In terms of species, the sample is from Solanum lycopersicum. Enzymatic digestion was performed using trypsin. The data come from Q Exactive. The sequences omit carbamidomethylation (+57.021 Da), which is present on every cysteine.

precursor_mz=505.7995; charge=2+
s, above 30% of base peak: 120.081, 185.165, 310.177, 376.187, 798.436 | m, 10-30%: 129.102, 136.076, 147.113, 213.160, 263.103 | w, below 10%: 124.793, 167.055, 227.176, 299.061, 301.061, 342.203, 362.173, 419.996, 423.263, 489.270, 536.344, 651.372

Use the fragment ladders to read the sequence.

Neutral mass 1009.584 Da (precursor m/z 505.7995, 2+).

y series (read from the C-terminus; start 19.018, water plus a proton):
y1 147.113: +128.095 = K
y2 310.177: +163.064 = Y
y3 423.263: +113.086 = L/I
y4 536.344: +113.081 = L/I
y5 651.372: +115.028 = D
y6 798.436: +147.064 = F
From: last y ion; to: whole peptide (MH+); difference: 212.16 = perhaps L/I + V (order unknown)

What the steps support is (212.16 Da)FDLLYK; they leave the rest open. L = Leu or Ile.

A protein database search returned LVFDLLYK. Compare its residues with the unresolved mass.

212.16: LV, 212.152 by calculation
The whole peptide comes to 1009.585 Da, against 1009.584 measured.

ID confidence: 0.99
Fragment ions: [(120.081, "imm. F"), (129.102, "y1-H2O"), (136.076, "imm. Y"), (147.113, "y1"), (185.165, "a2"), (213.160, "b2"), (227.176, "int(LL)"), (263.103, "int(FD)"), (310.177, "y2"), (342.203, "int(DLL)"), (362.173, "int(VFD)"), (376.187, "int(FDL)"), (423.263, "y3"), (489.270, "int(FDLL)"), (536.344, "y4"), (651.372, "y5"), (798.436, "y6")]